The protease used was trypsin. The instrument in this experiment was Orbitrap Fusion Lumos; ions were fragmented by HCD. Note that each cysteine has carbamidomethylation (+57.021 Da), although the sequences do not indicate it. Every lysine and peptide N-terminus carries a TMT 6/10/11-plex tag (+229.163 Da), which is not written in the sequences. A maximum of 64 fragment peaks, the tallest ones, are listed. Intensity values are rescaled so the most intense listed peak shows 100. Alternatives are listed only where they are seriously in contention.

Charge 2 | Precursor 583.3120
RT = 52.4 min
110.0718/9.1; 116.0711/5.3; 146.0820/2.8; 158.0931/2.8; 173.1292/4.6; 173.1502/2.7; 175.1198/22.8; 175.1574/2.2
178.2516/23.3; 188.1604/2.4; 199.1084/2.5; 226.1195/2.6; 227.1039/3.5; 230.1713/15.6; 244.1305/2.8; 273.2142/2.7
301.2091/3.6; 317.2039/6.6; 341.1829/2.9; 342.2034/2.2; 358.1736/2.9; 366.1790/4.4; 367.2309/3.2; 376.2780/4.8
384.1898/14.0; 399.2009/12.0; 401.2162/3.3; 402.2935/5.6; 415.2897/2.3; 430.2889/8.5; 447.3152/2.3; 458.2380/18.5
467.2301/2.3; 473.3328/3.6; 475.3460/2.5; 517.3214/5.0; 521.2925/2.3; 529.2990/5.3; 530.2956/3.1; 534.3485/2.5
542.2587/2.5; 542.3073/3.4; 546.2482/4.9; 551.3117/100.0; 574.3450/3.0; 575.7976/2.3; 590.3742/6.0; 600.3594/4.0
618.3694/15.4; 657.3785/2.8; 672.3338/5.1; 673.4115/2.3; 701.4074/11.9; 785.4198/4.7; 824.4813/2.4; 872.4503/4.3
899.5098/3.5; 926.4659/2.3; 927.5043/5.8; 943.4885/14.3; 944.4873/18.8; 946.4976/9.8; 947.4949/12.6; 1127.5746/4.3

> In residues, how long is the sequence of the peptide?
The peptide has 8 residues.

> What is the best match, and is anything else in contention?
SLSTM[Oxidation]PER
Estimated confidence: very high

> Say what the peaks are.
158.09	y1-NH3
175.12	y1
230.17	tag ion
317.20	b1
384.19	y3-NH3
401.22	y3
402.29	a2
430.29	b2
517.32	b3
551.31	prec-CH4SO^2+
590.37	a4
600.36	b4-H2O
618.37	b4
672.33	y6-CH4SO
701.41	b5-CH4SO
785.42	y7-CH4SO
927.50	b7-CH4SO

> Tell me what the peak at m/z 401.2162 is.
You are looking at y3 at m/z 401.2162, which corresponds to the last 3 residues (PER), charge 1+.